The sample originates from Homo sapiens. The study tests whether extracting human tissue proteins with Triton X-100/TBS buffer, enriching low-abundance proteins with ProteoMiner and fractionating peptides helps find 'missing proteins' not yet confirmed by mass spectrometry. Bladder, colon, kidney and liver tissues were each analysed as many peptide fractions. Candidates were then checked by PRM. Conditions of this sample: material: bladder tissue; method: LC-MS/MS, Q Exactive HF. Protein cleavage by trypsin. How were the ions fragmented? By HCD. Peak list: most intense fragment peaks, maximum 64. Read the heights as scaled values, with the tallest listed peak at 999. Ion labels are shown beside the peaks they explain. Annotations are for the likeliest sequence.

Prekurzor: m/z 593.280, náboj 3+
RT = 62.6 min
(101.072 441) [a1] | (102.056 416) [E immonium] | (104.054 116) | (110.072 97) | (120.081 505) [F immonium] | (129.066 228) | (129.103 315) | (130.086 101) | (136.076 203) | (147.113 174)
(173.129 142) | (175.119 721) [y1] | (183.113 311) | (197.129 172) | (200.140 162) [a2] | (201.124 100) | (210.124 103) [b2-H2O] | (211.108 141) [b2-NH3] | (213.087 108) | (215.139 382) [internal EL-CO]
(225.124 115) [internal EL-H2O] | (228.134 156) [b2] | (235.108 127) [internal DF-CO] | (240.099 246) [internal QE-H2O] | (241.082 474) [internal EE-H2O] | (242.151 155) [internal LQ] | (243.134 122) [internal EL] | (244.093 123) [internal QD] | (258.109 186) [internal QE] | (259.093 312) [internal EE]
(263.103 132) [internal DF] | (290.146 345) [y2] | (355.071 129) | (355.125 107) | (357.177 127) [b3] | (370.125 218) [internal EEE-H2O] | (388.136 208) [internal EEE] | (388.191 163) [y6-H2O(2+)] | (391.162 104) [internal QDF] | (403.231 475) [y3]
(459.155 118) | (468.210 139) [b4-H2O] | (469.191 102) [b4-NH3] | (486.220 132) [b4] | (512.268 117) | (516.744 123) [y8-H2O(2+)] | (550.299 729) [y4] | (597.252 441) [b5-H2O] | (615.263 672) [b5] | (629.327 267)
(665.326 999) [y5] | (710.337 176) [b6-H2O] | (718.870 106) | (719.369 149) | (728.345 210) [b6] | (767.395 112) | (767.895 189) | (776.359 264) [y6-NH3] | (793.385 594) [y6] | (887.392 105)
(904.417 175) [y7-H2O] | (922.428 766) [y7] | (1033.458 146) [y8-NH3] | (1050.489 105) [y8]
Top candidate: QVEEELQEQDFLDR
Reliability: 99%
Theoretical neutral mass: 1776.8166 Da; Backbone bonds with an ion: 12 of 13; Source protein: Polyadenylate-binding protein-interacting protein 2B (PAIP2B, Q9ULR5); Residues: 46-59; Taxon: Homo sapiens; Neutral mass: 1776.818 Da; Stretches of unproven order: Q1-V2